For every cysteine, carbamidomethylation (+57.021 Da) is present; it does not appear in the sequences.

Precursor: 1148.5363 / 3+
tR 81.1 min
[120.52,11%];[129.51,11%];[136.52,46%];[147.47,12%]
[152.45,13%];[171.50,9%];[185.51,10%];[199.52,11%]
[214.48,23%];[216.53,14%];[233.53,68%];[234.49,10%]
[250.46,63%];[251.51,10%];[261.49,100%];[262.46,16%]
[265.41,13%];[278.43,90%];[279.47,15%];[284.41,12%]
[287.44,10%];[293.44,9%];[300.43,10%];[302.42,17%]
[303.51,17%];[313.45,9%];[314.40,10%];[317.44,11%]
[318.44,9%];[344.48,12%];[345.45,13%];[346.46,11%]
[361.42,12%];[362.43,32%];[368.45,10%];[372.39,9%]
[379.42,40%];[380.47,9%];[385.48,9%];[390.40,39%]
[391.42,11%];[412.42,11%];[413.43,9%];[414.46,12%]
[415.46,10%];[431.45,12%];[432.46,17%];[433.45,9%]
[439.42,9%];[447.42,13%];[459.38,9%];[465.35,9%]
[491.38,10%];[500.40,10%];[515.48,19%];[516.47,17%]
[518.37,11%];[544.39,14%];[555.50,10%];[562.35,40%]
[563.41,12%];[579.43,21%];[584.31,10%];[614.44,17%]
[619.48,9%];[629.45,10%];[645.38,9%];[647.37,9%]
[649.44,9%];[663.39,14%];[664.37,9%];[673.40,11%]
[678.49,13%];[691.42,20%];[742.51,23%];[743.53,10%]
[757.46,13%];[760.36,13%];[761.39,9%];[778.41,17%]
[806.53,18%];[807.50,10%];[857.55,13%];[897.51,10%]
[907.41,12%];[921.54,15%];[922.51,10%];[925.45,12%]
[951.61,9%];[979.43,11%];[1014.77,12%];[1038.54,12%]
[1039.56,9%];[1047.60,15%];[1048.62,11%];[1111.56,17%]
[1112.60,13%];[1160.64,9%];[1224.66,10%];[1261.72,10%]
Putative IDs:
1. NYTPYEGDESFLAGATEATTTLW(kyn)DKVM(ox)EGVK - 0.35
Precursor neutral mass: 3442.587 Da
Fragment matches:
278.43	b2
250.46	a2
136.52	imm(Y)
379.42	b3
562.35	y5-NH3
362.43	b3-NH3
579.43	y5
806.53	y7
1111.56	y9
303.51	y3
432.46	y4
921.54	y8
678.49	y6
1112.60	y9 13C
563.41	y5-NH3 13C
147.47	y1
414.46	y4-H2O
1014.77	y19++
979.43	y18++
1224.66	y10
380.47	b3 13C
459.38	b4-NH3

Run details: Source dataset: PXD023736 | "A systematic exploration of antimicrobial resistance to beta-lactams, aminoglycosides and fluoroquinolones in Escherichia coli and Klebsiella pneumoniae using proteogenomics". Origin (species): Escherichia coli. Conditions of this sample: material: cell pellet; medium: Mueller-Hinton II broth; time: overnight culture. Enzymatic digestion was performed using trypsin. Instrument = Orbitrap Fusion Lumos; fragmentation = HCD. Fragment m/z values are accurate only to about 0.5.